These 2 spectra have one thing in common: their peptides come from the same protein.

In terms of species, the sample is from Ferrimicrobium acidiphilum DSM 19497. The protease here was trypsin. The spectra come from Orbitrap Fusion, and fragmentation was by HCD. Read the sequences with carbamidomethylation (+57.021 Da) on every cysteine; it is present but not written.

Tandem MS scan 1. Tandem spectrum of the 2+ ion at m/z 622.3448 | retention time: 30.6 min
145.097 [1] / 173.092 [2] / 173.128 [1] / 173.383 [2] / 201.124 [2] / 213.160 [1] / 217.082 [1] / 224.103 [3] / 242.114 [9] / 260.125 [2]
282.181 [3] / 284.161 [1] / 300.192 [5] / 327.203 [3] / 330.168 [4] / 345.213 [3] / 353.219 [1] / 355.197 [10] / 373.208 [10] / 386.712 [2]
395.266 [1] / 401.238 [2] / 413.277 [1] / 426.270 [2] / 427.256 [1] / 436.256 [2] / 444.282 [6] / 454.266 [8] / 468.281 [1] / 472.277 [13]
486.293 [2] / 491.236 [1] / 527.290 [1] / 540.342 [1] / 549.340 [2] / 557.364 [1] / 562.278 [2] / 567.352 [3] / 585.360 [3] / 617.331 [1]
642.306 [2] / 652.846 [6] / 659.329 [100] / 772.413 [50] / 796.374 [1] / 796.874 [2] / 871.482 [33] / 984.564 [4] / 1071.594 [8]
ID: ATSLVIPAMQGR [confident]
Peak labels:
y6: 659.329
y7: 772.413
y8: 871.482
b5: 472.277
b4-H2O: 355.197
b4: 373.208
b3-H2O: 242.114
b5-H2O: 454.266
y10: 1071.594
a5: 444.282
internal-SLV: 300.192
y6++: 330.168
y9: 984.564
b6-H2O: 567.352
a4: 345.213
b6: 585.360
internal-IPA: 282.181
b2: 173.092
y5: 562.278
internal-SL: 201.124
b3: 260.125
y7++: 386.712
y6-NH3: 642.306
internal-TSLV: 401.238
a6: 557.364
internal-SLVI: 413.277
internal-LV: 213.160
a2: 145.097
y4: 491.236
internal-SL-CO: 173.128

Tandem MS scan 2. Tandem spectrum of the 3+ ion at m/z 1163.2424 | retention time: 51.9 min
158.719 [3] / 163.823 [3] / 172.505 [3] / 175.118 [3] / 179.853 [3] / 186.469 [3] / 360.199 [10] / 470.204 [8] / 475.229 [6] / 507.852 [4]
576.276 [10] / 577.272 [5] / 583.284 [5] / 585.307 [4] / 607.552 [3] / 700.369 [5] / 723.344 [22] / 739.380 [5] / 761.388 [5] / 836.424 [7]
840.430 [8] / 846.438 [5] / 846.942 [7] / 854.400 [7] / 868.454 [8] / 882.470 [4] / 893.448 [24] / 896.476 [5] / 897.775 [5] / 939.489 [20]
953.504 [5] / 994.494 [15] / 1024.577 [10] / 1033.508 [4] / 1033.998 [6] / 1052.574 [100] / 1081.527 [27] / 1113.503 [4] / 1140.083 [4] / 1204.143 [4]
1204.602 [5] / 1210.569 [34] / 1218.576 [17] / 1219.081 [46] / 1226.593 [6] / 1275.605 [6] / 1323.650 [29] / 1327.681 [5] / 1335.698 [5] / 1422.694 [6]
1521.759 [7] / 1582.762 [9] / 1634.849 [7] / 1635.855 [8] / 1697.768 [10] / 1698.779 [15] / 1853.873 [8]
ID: VLSERDPAALPWGELGVDCVIESTGIFTDGQR [confident]
Peak labels:
b10: 1052.574
y22++ iso1: 1219.081
y11: 1210.569
y12: 1323.650
y10: 1081.527
y8: 893.448
y6: 723.344
b9: 939.489
y22++: 1218.576
y15 iso1: 1698.779
y9: 994.494
y15: 1697.768
a10: 1024.577
y5: 576.276
y3: 360.199
y14: 1582.762
y17: 1853.873
internal-PWGE: 470.204
b8: 868.454
b15 iso1: 1635.855
y7: 836.424
b16++ iso1: 846.942
b15: 1634.849
b14: 1521.759
y4: 475.229
b14++: 761.388
b6: 700.369
internal-PWGEL: 583.284
b16++: 846.438
b12: 1335.698
b18++: 953.504
b19++: 1033.508
y1: 175.118

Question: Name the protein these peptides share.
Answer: Glyceraldehyde-3-phosphate dehydrogenase 2 (gap2, A0A0D8FX59).

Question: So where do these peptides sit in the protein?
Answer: VLSERDPAALPWGELGVDCVIESTGIFTDGQR (75-106), ATSLVIPAMQGR (216-227).

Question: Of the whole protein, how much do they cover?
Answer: The covered part amounts to 44 of 343 residues (13%).